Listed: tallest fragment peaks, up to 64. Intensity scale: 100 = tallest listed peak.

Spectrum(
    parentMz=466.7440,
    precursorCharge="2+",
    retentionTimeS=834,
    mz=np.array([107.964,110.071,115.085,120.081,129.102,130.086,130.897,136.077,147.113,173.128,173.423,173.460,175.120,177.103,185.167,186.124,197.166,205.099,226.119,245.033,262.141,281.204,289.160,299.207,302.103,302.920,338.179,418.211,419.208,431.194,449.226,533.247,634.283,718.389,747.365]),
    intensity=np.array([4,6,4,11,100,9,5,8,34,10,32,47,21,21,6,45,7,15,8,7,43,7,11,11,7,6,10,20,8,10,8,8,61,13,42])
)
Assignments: 175.120 -> y1; 289.160 -> y2; 418.211 -> y3; 634.283 -> y5; 747.365 -> y6; 186.124 -> b2; 299.207 -> b3
Leading candidate: GKITDENR
Confidence in the match: 0.98
Theoretical neutral mass: 931.4723 Da | Precursor mass error: +1.2 ppm | Share of listed intensity explained: 32% | From protein: Phosphoglycerate kinase (pgk, Q8RFN7) | Residues the ladder does not order: G1-K2, T4-D5

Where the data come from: organism=Fusobacterium nucleatum subsp. nucleatum ATCC 23726. Sample conditions: strain: ATCC 23726. Digestion protease: trypsin. Fragmentation by HCD; spectra measured on Orbitrap Fusion.